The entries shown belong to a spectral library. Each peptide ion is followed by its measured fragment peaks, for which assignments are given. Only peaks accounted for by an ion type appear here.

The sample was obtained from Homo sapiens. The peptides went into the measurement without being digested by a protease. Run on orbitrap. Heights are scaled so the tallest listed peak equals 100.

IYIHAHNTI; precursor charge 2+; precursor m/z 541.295
86.0969 100 immonium L/I
87.0559 10 immonium N
110.0714 16 immonium H
136.0758 80 immonium Y
188.1024 6 internal NT-CO
209.1036 7 internal HA
216.0981 12 internal NT
233.1498 6 y2
249.1595 53 a2
277.1545 24 b2
484.2521 12 y4
555.2886 5 y5
674.3405 16 y6-H2O
692.3478 16 y6
805.4302 12 y7
950.4814 7 b8
968.4928 6 y8
ID confidence: 0.99

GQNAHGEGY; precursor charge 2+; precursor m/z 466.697
84.0448 26 immonium E-H2O
110.0711 59 immonium H
136.0757 100 immonium Y
169.0609 81 b2-NH3
182.0813 100 y1
186.0873 79 b2
239.1021 53 y2
323.1453 27 internal NAH
324.1300 15 internal HGE
395.1684 11 internal AHGE
562.2260 64 y5
633.2605 11 y6
677.2588 11 b7-NH3
694.2900 12 b7
747.3096 50 y7
ID confidence: 0.99

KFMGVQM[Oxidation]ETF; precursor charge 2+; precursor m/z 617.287
102.0549 8 immonium E
120.0809 100 immonium F
166.0861 66 y1
249.1217 6 y2-H2O
259.0742 19 internal M[Oxidation]E-H2O
267.1336 41 y2
276.1009 7 internal QM[Oxidation]
276.1687 11 b2
277.0843 24 internal M[Oxidation]E
378.1297 8 internal M[Oxidation]ET
389.1984 7 b3-H2O
407.2083 20 b3
419.6995 12 b7^2+
535.3075 15 a5
563.3041 47 b5
608.2763 6 precursor-H2O^2+
691.3595 23 b6
774.3892 13 b7-CH4SO
838.3929 11 b7
967.4269 17 b8
ID confidence: 0.99

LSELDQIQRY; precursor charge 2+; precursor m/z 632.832
101.0711 9 immonium Q
102.0553 16 immonium E
136.0755 100 immonium Y
173.1286 16 a2
182.0810 56 y1
183.1129 16 b2-H2O
201.1230 16 b2
217.0812 10 internal SE
312.1563 16 b3-H2O
330.1646 14 b3
338.1821 14 y2
466.2417 24 y3
579.3218 11 y4
707.3823 32 y5
822.4039 55 y6
935.4980 27 y7
1064.5271 30 y8
1151.5703 33 y9
ID confidence: 0.99

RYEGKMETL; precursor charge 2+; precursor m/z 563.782
84.0434 4 immonium E-H2O
84.0813 18 immonium K-NH3
86.0970 15 immonium L/I
102.0555 6 immonium E
104.0531 15 immonium M
132.1013 8 y1
136.0755 11 immonium Y
213.0858 4 internal ET-H2O
215.1383 4 y2-H2O
231.0977 4 internal ET
233.1493 23 y2
261.0891 6 internal ME
383.1880 5 b6^2+
449.2145 7 b3
506.2386 10 b4
617.3068 3 b5-NH3
634.3277 26 b5
737.3751 7 a6
747.3512 24 b6-H2O
765.3704 19 b6
894.4158 50 b7
967.4602 15 a8
977.4510 21 b8-H2O
995.4552 20 b8
1126.5541 100 precursor
ID confidence: 0.99

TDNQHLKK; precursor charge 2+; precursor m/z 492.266
74.0606 47 a1
84.0448 11 immonium Q-NH3
84.0811 66 immonium K-NH3
87.0555 11 immonium N
110.0715 20 immonium H
129.1022 76 y1-H2O
130.0863 34 y1-NH3
147.1124 43 y1
189.0862 23 a2
217.0815 20 b2
251.1488 17 internal HL
275.2078 24 y2
388.2892 12 y3
483.2604 19 precursor-H2O^2+
483.7571 42 precursor-NH3^2+
525.3492 26 y4
568.2458 21 a5
596.2393 28 b5
709.3220 19 b6
750.4242 20 y6-NH3
767.4556 100 y6
882.4759 58 y7
ID confidence: 0.99